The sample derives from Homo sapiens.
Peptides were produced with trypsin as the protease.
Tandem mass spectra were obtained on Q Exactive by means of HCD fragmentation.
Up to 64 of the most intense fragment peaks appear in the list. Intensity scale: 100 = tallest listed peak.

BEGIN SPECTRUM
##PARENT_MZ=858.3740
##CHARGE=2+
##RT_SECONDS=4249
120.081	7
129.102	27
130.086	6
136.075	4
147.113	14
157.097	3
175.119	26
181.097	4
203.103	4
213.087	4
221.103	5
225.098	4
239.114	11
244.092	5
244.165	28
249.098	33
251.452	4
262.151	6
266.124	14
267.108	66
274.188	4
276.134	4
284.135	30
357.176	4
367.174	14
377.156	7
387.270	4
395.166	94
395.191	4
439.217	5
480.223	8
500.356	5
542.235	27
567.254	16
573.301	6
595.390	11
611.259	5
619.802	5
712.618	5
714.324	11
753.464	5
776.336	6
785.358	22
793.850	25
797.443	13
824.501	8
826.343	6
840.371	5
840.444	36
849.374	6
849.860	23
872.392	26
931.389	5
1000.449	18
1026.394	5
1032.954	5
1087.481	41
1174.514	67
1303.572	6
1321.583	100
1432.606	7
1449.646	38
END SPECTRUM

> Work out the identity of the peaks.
{"y1": 175.12, "y2": 262.15, "y4": 480.22, "y5": 567.25, "y6": 714.32, "y7": 785.36, "y8": 872.39, "y9": 1000.45, "y10": 1087.48, "y11": 1174.51, "y12": 1321.58, "y13": 1449.65, "y14++": 793.85, "b2": 267.11, "b3": 395.17, "b4": 542.24, "b8": 931.39, "y12-H2O": 1303.57, "y13-NH3": 1432.61, "b2-H2O": 249.10, "b3-H2O": 377.16, "b5-H2O": 611.26, "b7-H2O": 826.34, "a2": 239.11, "a3": 367.17, "precursor-H2O++": 849.37, "precursor-NH3++": 849.86, "int HQ": 266.12, "int QF": 276.13, "imm. F": 120.08}

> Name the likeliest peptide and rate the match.
1) (ac)-SHQFSSQSAFSSMSR (firm)